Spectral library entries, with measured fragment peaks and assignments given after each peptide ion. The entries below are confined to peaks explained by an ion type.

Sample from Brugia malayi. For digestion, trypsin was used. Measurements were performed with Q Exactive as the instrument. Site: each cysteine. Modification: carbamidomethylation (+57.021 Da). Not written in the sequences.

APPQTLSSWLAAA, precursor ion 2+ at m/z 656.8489
101.071 (13) = Q immonium
141.102 (41) = a2
143.081 (44) = y2-H2O
159.092 (100) = W immonium
161.092 (79) = y2
169.097 (32) = b2
232.129 (10) = y3
309.157 (9) = internal PQT-H2O
323.171 (26) = internal PPQ
327.165 (20) = internal PQT
343.140 (6) = internal SSW-H2O
345.212 (5) = y4
361.150 (6) = internal SSW
394.208 (12) = b4
424.218 (27) = internal PPQT
440.249 (5) = internal PQTL
495.255 (6) = b5
537.303 (21) = internal PPQTL
580.343 (6) = a6
590.328 (10) = b6-H2O
608.339 (24) = b6
624.334 (12) = internal PPQTLS
677.358 (5) = b7-H2O
695.368 (9) = b7
764.389 (19) = b8-H2O
782.404 (31) = b8
940.486 (7) = a9
950.473 (18) = b9-H2O
968.483 (68) = b9
1081.568 (27) = b10
1134.597 (6) = b11-H2O
1152.604 (23) = b11
Estimated confidence: very high, 98%

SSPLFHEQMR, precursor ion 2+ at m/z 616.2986
102.055 (14) = E immonium
104.053 (4) = M immonium
110.071 (35) = H immonium
112.087 (4) = R-NH3 immonium
120.081 (15) = F immonium
147.076 (16) = a2
157.060 (3) = b2-H2O
157.097 (3) = internal SP-CO
158.092 (6) = y1-NH3
167.081 (3) = internal SP-H2O
175.071 (7) = b2
175.119 (19) = y1
183.149 (40) = internal PL-CO
185.092 (4) = internal SP
211.144 (24) = internal PL
233.164 (5) = internal LF-CO
239.113 (4) = internal HE-CO
240.098 (4) = internal EQ-H2O
249.098 (4) = internal HE-H2O
254.113 (16) = b3-H2O
257.139 (5) = internal FH-CO
258.108 (3) = internal EQ
261.159 (5) = internal LF
267.108 (12) = internal HE
272.124 (6) = b3
280.164 (3) = internal SPL-H2O
285.134 (17) = internal FH
289.132 (6) = y2-NH3
298.175 (2) = internal SPL
306.159 (4) = y2
350.663 (17) = y5²⁺
357.212 (5) = a4
377.155 (7) = internal HEQ-H2O
385.207 (5) = b4
395.166 (4) = internal HEQ
398.217 (3) = internal LFH
414.176 (6) = internal FHE
417.190 (3) = y3-NH3
424.197 (12) = y6²⁺
434.217 (15) = y3
480.739 (4) = y7²⁺
495.270 (1) = internal PLFH
520.752 (2) = y8-NH3²⁺
527.260 (1) = internal LFHE
529.265 (100) = y8²⁺
532.275 (2) = b5
542.234 (2) = internal FHEQ
545.249 (2) = y4-H2O
546.232 (1) = y4-NH3
563.259 (25) = y4
572.781 (7) = y9²⁺
607.291 (8) = precursor-H2O²⁺
624.312 (2) = internal PLFHE
641.337 (1) = a6
669.332 (2) = b6
683.294 (3) = y5-NH3
700.318 (54) = y5
830.361 (3) = y6-NH3
847.386 (46) = y6
960.470 (20) = y7
1057.526 (13) = y8
Estimated confidence: very high, 99%

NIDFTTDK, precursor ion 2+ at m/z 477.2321
120.081 (36) = F immonium
129.102 (58) = y1-H2O
130.086 (32) = y1-NH3
147.112 (47) = y1
200.139 (100) = a2
228.134 (15) = b2
262.139 (20) = y2
363.186 (17) = y3
464.234 (11) = y4
611.300 (16) = y5
726.329 (78) = y6
Estimated confidence: very high, 99%

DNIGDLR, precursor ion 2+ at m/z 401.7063
112.087 (2) = R-NH3 immonium
145.061 (3) = internal GD-CO
158.092 (5) = y1-NH3
173.055 (5) = internal GD
175.119 (22) = y1
200.139 (3) = internal NI-CO
201.123 (6) = internal DL-CO
202.082 (11) = a2
212.066 (11) = b2-H2O
213.050 (13) = b2-NH3
228.134 (1) = internal NI
229.118 (1) = internal DL
230.077 (70) = b2
271.176 (6) = y2-NH3
286.139 (2) = internal IGD
287.171 (3) = y5²⁺
288.203 (100) = y2
315.166 (3) = a3
326.134 (2) = b3-NH3
343.160 (2) = b3
383.155 (4) = b4-NH3
393.192 (5) = precursor-NH3²⁺
442.240 (1) = y4-H2O
443.224 (1) = y4-NH3
460.251 (78) = y4
498.183 (2) = b5-NH3
573.335 (36) = y5
670.351 (5) = y6-NH3
Estimated confidence: high, 95%

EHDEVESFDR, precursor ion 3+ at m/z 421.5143
102.055 (92) = a1
110.071 (64) = H immonium
112.087 (10) = R-NH3 immonium
120.081 (92) = F immonium
158.092 (22) = y1-NH3
175.119 (100) = y1
199.071 (6) = internal ES-H2O
207.112 (39) = internal SF-CO
217.081 (4) = internal ES
217.097 (5) = internal SF-H2O
219.111 (4) = y3²⁺
235.107 (10) = internal SF
239.113 (6) = a2
245.076 (5) = internal DE
249.098 (68) = b2-H2O
253.092 (18) = internal HD
262.627 (5) = y4²⁺
263.101 (5) = internal FD
267.108 (54) = b2
273.118 (23) = y2-NH3
290.145 (39) = y2
364.124 (56) = b3-H2O
382.134 (44) = b3
437.213 (36) = y3
483.183 (7) = a4
493.166 (30) = b4-H2O
511.177 (51) = b4
524.245 (88) = y4
582.251 (5) = a5
592.236 (5) = b5-H2O
610.245 (23) = b5
635.276 (29) = y5-H2O
653.286 (24) = y5
739.284 (4) = b6
Estimated confidence: very high, 99%